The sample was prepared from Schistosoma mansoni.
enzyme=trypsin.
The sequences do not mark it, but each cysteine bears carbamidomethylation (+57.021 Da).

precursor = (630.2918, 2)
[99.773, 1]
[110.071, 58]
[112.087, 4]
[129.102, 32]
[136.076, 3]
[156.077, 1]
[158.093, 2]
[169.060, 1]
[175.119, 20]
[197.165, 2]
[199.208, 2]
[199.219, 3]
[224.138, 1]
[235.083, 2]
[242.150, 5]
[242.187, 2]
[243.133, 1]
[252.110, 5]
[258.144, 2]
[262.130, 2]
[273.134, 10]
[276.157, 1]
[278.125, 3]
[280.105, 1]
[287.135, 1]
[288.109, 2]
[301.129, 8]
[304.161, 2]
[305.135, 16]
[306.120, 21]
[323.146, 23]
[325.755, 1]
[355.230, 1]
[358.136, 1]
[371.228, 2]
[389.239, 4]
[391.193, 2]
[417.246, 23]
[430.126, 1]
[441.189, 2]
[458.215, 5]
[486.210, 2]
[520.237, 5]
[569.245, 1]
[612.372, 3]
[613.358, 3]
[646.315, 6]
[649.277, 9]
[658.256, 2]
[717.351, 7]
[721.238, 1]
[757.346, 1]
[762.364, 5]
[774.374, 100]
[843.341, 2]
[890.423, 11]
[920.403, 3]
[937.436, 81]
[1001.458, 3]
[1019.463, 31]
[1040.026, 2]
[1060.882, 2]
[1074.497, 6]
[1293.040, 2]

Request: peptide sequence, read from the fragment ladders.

With a charge of 2+, the precursor at m/z 630.2918 amounts to 1258.569 Da as a neutral molecule.

y ladder from the C-terminus, baseline water + proton = 19.018:
y1 175.119: +156.101 = R
y2 304.161: +129.042 = E
y3 417.246: +113.085 = L/I
y5 646.315: +229.069 = possibly D + N (order not shown)
y6 717.351: +71.036 = A
y7 774.374: +57.023 = G
y8 937.436: +163.062 = Y
y9 1074.497: +137.061 = H
The whole peptide (MH+) lies 185.08 above the last y ion, matching possibly A + N, or G + Q (order not shown)

b series, read from the N-terminus, starting from a proton (1.007):
b ion 323.146: +322.139 = an unread stretch
b ion 486.210: +163.064 = Y
b ion 843.341: +357.131 = an unread stretch
How far from the last b ion to MH+ minus water? 398.22 = an unread stretch

The steps fix <185.08>HYGA<229.069>LER, where a mass stands for residues that they leave open. Each L may be isoleucine.

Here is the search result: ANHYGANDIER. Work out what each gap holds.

AN weighs 185.080, for the gap of 185.08.
ND weighs 229.070, for the gap of 229.069.
The whole peptide comes to 1258.569 Da, against 1258.569 measured.

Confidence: 0.99
Fragment ions: 774.37 -> y7+, 937.44 -> y8+, 110.07 -> imm(H), 323.15 -> b3+, 417.25 -> y3+, 306.12 -> b3-NH3+, 175.12 -> y1+, 305.14 -> b3-H2O+, 273.13 -> internal HY-CO, 301.13 -> internal HY, 717.35 -> y6+, 646.32 -> y5+, 1074.50 -> y9+, 458.22 -> a4+, 252.11 -> internal NH, 112.09 -> imm(R-NH3), 920.40 -> y8-NH3+, 136.08 -> imm(Y), 486.21 -> b4+, 304.16 -> y2+, 843.34 -> b8+, 158.09 -> a2+, 757.35 -> y7-NH3+, 287.14 -> y2-NH3+, 169.06 -> b2-NH3+, 358.14 -> internal GAND, 243.13 -> internal IE
Another precursor seems to contribute: LKEQLEESER, 2+, precursor 630.83. Ions: 242.19 -> b2+, 371.23 -> b3+, 391.19 -> y3+, 520.24 -> y4+, 612.37 -> b5+, 649.28 -> y5+, 762.36 -> y6+, 890.42 -> y7+, 1019.46 -> y8+